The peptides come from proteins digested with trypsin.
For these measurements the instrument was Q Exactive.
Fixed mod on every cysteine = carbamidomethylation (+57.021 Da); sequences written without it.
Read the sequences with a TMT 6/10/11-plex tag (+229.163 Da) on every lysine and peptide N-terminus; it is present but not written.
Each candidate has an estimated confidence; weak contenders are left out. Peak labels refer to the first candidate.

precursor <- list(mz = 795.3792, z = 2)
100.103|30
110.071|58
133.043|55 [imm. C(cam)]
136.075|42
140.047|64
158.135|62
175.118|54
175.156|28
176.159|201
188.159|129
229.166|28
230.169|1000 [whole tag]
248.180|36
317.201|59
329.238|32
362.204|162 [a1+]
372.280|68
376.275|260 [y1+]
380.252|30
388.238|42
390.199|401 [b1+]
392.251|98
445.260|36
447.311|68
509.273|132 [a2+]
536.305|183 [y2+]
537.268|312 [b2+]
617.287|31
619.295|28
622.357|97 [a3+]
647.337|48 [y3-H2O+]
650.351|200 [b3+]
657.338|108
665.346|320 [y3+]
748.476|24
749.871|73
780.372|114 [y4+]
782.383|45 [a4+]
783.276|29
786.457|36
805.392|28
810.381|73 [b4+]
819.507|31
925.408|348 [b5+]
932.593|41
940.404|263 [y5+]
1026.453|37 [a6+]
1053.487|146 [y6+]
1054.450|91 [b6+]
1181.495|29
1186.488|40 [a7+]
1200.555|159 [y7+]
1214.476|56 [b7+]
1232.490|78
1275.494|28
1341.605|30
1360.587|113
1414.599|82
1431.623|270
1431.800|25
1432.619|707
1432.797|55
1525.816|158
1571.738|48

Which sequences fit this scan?
CFICDECK
ID confidence: 0.99